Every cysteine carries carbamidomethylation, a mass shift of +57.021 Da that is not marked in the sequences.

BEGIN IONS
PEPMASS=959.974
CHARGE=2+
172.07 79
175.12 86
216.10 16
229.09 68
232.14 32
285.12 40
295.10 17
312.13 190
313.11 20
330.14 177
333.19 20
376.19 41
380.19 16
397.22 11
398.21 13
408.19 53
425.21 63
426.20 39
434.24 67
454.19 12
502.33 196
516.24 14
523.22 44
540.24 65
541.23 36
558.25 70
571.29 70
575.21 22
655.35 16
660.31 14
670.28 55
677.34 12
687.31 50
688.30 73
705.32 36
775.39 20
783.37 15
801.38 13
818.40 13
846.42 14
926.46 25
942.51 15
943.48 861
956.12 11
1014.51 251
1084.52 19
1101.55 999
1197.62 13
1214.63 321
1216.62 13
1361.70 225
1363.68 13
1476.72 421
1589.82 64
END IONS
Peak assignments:
ion	m/z
b2	172.07
y1	175.12
internal-GGT	216.10
b3	229.09
y2	232.14
b4-H2O	312.13
b4-NH3	313.11
b4	330.14
y3	333.19
internal-IDF	376.19
b5-H2O	425.21
b5-NH3	426.20
y4	434.24
b6-H2O	540.24
b6-NH3	541.23
b6	558.25
y5	571.29
b7-H2O	687.31
b7-NH3	688.30
b7	705.32
y7	775.39
b8-NH3	801.38
b8	818.40
y8	846.42
y9-NH3	926.46
y9	943.48
y10	1014.51
y11-NH3	1084.52
y11	1101.55
y12	1214.63
y13	1361.70
y14	1476.72
y15	1589.82
Match: NGGTIDFISAPAGFHTTGR
P(correct): 0.99
Matched intensity: 88% | Bonds covered: 16 of 18 | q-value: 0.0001 | Species: Nitrososphaera viennensis | Stretches of unproven order: N1-G2, G13-F14

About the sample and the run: Origin (species): Nitrososphaera viennensis EN76. The sample: strain: EN76; material: cells; treatment: copper limitation (TETA chelator); time: 13 days; extract: TRIzol protein extract. The digestion used trypsin. The experiment used Q Exactive Plus as its mass spectrometer. The peak lists were processed by MaxQuant, which moves fragments of known charge to their 1+ m/z.